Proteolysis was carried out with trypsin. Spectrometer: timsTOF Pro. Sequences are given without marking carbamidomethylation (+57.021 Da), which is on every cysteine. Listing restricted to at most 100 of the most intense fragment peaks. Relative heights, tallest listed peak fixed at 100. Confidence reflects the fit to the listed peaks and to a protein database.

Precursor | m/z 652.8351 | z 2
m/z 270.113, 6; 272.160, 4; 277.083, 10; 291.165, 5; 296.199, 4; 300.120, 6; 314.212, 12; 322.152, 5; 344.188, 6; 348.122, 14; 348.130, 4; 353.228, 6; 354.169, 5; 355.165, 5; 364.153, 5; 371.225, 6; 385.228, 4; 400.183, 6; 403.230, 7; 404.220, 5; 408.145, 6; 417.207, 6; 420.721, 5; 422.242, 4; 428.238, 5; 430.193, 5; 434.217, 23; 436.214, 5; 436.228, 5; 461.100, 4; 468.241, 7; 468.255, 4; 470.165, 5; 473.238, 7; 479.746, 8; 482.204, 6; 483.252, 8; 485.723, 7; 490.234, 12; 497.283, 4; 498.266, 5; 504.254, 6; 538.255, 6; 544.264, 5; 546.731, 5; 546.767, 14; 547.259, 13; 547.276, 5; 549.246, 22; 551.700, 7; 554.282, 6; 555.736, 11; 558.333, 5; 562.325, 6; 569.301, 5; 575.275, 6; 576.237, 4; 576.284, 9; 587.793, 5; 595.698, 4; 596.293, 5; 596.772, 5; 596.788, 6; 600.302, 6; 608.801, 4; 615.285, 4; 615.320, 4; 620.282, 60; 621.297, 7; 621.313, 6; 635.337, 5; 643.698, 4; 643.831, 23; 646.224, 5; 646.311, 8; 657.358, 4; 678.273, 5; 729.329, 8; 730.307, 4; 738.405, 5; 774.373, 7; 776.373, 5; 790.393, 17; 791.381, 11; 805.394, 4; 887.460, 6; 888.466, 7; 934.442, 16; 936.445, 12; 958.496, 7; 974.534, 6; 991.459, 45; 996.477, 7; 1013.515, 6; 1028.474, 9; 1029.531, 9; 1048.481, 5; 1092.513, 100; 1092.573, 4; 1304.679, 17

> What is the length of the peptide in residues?
Its length is 14 residues.

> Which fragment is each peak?
434.22: y4; 549.25: y5; 620.28: y6; 790.39: y8; 934.44: y10; 991.46: y11; 1092.51: y12; 546.77: y12^2; 596.29: y13^2; 314.21: b3; 371.23: b4; 538.26: y12-NH3^2; 296.20: b3-H2O; 738.41: b9-H2O; 643.83: parent-H2O^2

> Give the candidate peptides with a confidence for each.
{"LVTGGSGLADGMAR": 0.99}
Likely interfering peptide: M(+15.99)EAALQAGDLDR/2 at m/z 653.31, with 348.12: b3; 403.23: y3; 575.28: y5; 774.37: y7; 887.46: y8; 958.50: y9; 1029.53: y10